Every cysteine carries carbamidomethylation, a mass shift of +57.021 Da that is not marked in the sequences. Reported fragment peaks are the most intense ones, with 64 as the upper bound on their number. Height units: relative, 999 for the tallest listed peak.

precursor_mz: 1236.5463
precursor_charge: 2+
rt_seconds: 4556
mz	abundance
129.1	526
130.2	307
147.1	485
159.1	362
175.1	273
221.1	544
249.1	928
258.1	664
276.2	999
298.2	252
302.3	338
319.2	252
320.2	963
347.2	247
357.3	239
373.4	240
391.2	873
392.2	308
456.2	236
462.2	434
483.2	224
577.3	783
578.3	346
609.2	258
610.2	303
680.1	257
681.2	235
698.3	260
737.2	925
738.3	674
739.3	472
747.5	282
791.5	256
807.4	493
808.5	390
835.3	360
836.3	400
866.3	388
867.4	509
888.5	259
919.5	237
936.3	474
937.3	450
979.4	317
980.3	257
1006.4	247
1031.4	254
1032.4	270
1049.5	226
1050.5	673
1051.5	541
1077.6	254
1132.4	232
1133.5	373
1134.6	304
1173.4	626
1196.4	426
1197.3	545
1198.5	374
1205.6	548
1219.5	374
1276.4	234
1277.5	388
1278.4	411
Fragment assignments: 147.1 y1, 276.2 y2, 391.2 y3, 577.3 y4, 737.2 y5, 866.3 y6, 979.4 y7, 1050.5 y8, 1276.4 y10, 249.1 b2, 320.2 b3, 483.2 b4, 698.3 b6, 835.3 b7, 936.3 b8, 1049.5 b9, 1196.4 b10, 747.5 b13 2+, 129.1 y1-H2O, 919.5 b8-NH3, 1031.4 b9-H2O, 221.1 a2, 807.4 a7, 1032.4 y8-H2O or b9-NH3, 159.1 imm(W), 392.2 y3 M+1, 578.3 y4 M+1, 1051.5 y8 M+1
Proposed peptides:
1. TFAYTNHTLM[+15.9949]PEALECWDEK (confidence 99%)
Modified residues: oxidation on M10; Elemental formula: C109H158N26O36S2; Precursor error: +0.3 ppm; Intensity explained: 52%; Backbone bonds with an ion: 16 of 19; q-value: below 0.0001; Residues whose order the peaks leave open: T1-F2, T5-N6, P11-E12

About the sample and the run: The digesting enzyme was trypsin. The spectra were recorded on Orbitrap Fusion Lumos. MS2 resolution: low (0.5 m/z tolerance).